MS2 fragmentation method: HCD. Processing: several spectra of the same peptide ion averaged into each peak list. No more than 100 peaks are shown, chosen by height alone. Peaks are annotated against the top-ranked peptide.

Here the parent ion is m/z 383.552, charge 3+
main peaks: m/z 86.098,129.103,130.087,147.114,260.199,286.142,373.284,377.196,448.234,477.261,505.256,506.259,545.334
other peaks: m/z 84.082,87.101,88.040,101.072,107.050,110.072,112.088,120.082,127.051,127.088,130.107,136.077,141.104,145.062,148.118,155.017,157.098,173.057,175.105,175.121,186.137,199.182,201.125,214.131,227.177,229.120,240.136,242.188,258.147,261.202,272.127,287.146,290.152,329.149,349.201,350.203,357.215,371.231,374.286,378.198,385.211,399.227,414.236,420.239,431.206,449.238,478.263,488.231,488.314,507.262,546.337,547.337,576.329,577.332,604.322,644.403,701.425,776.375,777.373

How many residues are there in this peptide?
Residue count: 10.

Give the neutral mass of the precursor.
From (m/z − 1.00728) × 3 we get 1147.634 Da.

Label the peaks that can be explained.
84.082: K-NH3 immonium, 86.098: L/I immonium, 87.101: L/I immonium 13C, 88.040: D immonium, 112.088: R-NH3 immonium, 129.103: y1-H2O, 130.087: y1-NH3, 130.107: y1-H2O 13C, 136.077: Y immonium, 145.062: GD-CO internal, 147.114: y1, 148.118: y1 13C, 157.098: GV internal, 173.057: GD internal, 186.137: a1, 199.182: II-CO internal, 201.125: DI-CO internal, 214.131: b1, 227.177: II internal, 229.120: DI internal, 242.188: y2-H2O, 260.199: y2, 261.202: y2 13C, 272.127: VGD internal, 286.142: GDI internal, 287.146: GDI internal 13C, 329.149: GVGD internal, 349.201: a2, 350.203: a2 13C, 373.284: y3, 374.286: y3 13C, 377.196: b2, 378.198: b2 13C, 385.211: VGDI internal, 399.227: GDII internal, 420.239: a3, 431.206: b3-NH3, 448.234: b3, 449.238: b3 13C, 477.261: a4, 478.263: a4 13C, 488.231: b4-NH3, 488.314: y4, 505.256: b4, 506.259: b4 13C, 507.262: b4 13C2, 545.334: y5, 546.337: y5 13C, 547.337: y5 13C2, 576.329: a5, 577.332: a5 13C, 604.322: b5, 644.403: y6, 701.425: y7, 776.375: b7, 777.373: b7 13C

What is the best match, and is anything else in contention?
(+57.02)-RYAGVGDIIK
Confidence: 99%
Lower-ranked matches: none found

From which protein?
Large ribosomal subunit protein uL14 (rplN, P0ADY3), residues 31 to 40.

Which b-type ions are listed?
b1, b2, b3, b4, b5 and b7.